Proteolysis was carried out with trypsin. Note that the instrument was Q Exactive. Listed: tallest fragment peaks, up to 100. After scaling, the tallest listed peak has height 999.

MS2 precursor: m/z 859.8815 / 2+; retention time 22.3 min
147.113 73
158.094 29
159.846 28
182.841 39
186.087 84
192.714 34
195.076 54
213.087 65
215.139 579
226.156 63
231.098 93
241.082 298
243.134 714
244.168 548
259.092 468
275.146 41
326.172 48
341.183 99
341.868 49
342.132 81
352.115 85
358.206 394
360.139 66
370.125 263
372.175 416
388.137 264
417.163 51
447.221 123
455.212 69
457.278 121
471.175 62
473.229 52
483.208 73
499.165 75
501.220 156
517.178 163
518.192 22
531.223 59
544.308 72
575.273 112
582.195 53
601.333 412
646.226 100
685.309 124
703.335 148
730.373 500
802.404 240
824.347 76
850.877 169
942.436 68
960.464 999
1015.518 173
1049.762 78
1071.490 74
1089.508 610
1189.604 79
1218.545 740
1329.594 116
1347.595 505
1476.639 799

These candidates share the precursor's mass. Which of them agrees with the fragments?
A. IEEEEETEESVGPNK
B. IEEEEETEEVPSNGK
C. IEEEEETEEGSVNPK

Answer: C
b and y ion matches: 12 for A, 11 for B and 15 for C.

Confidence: 99%
Matched peaks:
960.46	y9
1476.64	y13
1218.55	y11
243.13	b2
1089.51	y10
215.14	a2
244.17	y2
1347.60	y12
730.37	y7
259.09	internal EE
372.18	b3
601.33	y6
358.21	y3
241.08	internal EE-H2O
388.14	internal EEE
370.13	internal EEE-H2O
850.88	precursor-H2O 2+
517.18	internal EEEE
501.22	b4
457.28	y4
1329.59	y12-H2O
341.18	y3-NH3
231.10	internal ET
342.13	internal EET-H2O
1071.49	y10-H2O
483.21	b4-H2O
147.11	y1
544.31	y5
360.14	internal EET
213.09	internal ET-H2O
226.16	y2-H2O
417.16	internal TEEG
Probably co-isolated: NATNETANVVQQGQDK, 2+, precursor 858.91. Ions: b2 186.09, y4 447.22, y6 703.34, y7 802.40, y9 1015.52